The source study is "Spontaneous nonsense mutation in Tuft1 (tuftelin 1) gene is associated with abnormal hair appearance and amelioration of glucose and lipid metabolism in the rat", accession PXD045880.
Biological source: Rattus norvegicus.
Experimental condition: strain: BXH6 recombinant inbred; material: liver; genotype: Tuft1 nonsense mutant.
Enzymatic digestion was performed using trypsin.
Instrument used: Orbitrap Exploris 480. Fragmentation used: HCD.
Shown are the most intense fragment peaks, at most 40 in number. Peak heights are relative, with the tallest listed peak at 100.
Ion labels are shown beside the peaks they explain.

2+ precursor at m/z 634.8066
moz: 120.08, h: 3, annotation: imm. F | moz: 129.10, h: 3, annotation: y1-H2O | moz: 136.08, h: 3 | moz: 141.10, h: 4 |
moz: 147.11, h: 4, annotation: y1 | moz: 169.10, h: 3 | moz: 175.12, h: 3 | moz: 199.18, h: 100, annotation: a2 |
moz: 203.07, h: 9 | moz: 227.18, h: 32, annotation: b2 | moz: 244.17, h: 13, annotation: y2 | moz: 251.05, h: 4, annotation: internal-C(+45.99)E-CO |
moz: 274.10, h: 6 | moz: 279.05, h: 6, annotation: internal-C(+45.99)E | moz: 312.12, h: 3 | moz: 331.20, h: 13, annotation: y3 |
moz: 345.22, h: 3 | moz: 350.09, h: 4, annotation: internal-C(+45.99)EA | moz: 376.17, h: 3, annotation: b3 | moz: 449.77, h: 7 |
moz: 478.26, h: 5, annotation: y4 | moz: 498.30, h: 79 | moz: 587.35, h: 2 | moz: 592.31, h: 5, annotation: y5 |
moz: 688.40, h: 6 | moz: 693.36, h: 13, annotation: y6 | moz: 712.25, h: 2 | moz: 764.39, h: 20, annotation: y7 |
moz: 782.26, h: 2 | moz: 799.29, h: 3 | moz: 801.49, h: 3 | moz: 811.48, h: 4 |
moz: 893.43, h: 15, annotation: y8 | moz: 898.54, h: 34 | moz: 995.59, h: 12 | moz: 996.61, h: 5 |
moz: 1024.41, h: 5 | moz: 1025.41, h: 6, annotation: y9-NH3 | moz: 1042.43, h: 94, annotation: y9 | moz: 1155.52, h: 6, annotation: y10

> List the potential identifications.
LIC(+45.99)EATNFSPK (confidence 0.99)

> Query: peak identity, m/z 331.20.
m/z 331.20 corresponds to y3, i.e. the last 3 residues (SPK), charge 1+.

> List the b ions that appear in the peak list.
b2 and b3.